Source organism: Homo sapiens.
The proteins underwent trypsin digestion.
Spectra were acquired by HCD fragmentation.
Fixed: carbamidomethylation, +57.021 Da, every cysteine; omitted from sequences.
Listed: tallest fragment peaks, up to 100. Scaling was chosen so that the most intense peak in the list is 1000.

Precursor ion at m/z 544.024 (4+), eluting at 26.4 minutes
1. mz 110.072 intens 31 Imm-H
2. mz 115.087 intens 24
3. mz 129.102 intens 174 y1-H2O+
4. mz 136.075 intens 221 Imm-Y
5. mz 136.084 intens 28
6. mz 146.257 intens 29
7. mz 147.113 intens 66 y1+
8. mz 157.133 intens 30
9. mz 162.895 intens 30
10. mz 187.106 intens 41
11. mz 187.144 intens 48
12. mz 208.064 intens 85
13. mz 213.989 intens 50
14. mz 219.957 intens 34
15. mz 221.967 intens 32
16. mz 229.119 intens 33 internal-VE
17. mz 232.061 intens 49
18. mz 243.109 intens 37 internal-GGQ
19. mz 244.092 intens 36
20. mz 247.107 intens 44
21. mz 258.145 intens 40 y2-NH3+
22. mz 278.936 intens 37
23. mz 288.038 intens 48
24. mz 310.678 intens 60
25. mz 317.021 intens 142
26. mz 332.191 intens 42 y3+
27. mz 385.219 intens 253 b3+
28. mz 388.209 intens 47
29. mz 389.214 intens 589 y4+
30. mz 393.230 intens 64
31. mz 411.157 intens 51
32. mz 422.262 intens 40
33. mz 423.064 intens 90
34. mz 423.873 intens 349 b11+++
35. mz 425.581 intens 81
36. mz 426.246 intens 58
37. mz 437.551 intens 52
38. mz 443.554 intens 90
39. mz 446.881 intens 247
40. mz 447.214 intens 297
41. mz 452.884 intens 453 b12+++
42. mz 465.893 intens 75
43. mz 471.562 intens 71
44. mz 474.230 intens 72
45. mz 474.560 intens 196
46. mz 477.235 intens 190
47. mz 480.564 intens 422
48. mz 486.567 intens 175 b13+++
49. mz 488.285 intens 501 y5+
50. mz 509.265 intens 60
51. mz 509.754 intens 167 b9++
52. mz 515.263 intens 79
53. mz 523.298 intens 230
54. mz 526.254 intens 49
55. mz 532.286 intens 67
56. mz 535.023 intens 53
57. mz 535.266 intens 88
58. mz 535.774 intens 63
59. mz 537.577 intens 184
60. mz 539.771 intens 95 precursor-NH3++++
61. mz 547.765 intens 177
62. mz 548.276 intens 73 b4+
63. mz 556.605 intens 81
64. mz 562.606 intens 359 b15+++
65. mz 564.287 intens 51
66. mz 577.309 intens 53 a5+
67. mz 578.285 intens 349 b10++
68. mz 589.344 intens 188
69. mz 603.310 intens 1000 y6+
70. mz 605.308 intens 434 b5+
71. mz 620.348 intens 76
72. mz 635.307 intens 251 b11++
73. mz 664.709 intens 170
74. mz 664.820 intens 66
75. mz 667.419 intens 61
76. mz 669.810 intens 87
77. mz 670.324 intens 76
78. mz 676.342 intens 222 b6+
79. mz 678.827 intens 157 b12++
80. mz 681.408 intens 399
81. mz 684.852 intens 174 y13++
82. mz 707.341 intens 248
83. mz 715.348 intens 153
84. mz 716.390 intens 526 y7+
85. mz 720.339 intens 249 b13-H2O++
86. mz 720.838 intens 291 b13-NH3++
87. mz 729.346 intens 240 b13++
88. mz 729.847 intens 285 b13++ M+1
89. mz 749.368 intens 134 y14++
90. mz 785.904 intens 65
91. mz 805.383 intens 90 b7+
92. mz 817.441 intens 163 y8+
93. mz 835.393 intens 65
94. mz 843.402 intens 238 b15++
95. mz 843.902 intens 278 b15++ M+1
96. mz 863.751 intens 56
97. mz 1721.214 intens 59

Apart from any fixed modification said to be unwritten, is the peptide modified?
No, nothing to report.

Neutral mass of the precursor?
From (m/z − 1.00728) × 4 we get 2172.067 Da.

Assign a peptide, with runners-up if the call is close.
- RVEYGAEGRHNSTIDVGGQK | 99%

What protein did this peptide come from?
Fibroblast growth factor receptor-like 1 (FGFRL1, Q8N441), residues 283 to 302.